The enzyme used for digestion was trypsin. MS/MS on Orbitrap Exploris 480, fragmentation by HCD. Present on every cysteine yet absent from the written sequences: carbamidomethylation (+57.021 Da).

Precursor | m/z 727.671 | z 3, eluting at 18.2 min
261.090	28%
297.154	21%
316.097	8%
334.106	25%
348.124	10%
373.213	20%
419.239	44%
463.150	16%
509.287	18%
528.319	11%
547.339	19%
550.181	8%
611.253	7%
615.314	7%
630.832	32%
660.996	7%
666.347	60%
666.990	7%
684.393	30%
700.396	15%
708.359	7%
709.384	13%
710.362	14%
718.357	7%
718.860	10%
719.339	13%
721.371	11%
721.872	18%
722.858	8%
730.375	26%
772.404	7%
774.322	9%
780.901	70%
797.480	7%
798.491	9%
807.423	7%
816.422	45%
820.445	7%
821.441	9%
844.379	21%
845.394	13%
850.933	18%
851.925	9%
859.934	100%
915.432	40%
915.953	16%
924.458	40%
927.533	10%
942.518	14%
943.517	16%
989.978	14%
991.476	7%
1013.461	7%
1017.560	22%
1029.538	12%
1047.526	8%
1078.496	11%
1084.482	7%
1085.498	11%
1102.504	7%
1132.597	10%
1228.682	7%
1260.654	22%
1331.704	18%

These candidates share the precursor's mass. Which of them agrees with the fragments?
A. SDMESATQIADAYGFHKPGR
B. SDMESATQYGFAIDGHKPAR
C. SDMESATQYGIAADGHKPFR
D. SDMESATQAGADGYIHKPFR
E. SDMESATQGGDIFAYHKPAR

D

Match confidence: 99%
Fragment annotation: 261.090 -> int. ME; 316.097 -> b3-H2O; 334.106 -> b3; 348.124 -> int. MES; 419.239 -> y3; 463.150 -> b4; 509.287 -> y8++; 547.339 -> y4; 550.181 -> b5; 630.832 -> y11++; 666.347 -> y12++; 684.393 -> y5; 721.371 -> y13-H2O++; 721.872 -> y13-NH3++; 730.375 -> y13++; 780.901 -> y14++; 797.480 -> y6; 807.423 -> y15-H2O++; 816.422 -> y15++; 850.933 -> y16-H2O++; 859.934 -> y16++; 915.953 -> y17-NH3++; 924.458 -> y17++; 943.517 -> y7-NH3; 989.978 -> y18++; 1017.560 -> y8; 1132.597 -> y9; 1260.654 -> y11; 1331.704 -> y12